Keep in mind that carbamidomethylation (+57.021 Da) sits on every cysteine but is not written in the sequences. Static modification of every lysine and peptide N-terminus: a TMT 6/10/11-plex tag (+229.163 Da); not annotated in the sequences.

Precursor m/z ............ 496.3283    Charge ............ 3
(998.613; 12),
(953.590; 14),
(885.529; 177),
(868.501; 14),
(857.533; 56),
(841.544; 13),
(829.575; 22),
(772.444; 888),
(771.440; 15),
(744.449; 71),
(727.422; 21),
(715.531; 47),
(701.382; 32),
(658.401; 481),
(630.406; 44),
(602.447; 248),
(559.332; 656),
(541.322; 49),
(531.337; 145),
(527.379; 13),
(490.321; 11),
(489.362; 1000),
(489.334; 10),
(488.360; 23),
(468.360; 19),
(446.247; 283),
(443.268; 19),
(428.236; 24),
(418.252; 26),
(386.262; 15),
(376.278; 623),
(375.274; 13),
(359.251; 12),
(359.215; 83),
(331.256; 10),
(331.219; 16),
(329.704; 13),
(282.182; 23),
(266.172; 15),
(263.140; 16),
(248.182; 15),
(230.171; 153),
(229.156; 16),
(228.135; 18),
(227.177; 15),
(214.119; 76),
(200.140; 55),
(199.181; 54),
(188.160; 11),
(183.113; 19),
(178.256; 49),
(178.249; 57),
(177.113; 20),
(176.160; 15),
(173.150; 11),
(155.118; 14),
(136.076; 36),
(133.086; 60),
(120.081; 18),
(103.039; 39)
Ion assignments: 199.181 (internal-LL-CO); 200.140 (internal-NL-CO); 214.119 (internal-VN); 227.177 (internal-LL); 228.135 (internal-NL); 230.171 (intact tag); 331.219 (a(1)); 359.215 (b(1)); 359.251 (y(1)-NH3); 376.278 (y(1)); 418.252 (a(2)); 428.236 (b(2)-H2O); 446.247 (b(2)); 489.362 (y(2)); 490.321 (p-H2O^3+); 531.337 (a(3)); 541.322 (b(3)-H2O); 559.332 (b(3)); 602.447 (y(3)); 630.406 (a(4)); 658.401 (b(4)); 715.531 (y(4)); 744.449 (a(5)); 772.444 (b(5)); 829.575 (y(5)); 857.533 (a(6)); 868.501 (b(6)-NH3); 885.529 (b(6)); 998.613 (b(7))
Interpretation: ESIVNLLLK, 99%
Intensity explained: 89% | Bond coverage: 8 of 8 | From protein: UspA domain protein (Dhaf_1164, B8G108) | Protein's organism: Desulfitobacterium hafniense | Measured neutral mass: 1485.963 Da

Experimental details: This sample is of Desulfitobacterium hafniense DCB-2 origin. Digestion of the proteins employed trypsin. Spectra from Orbitrap Fusion Lumos, fragmentation method HCD.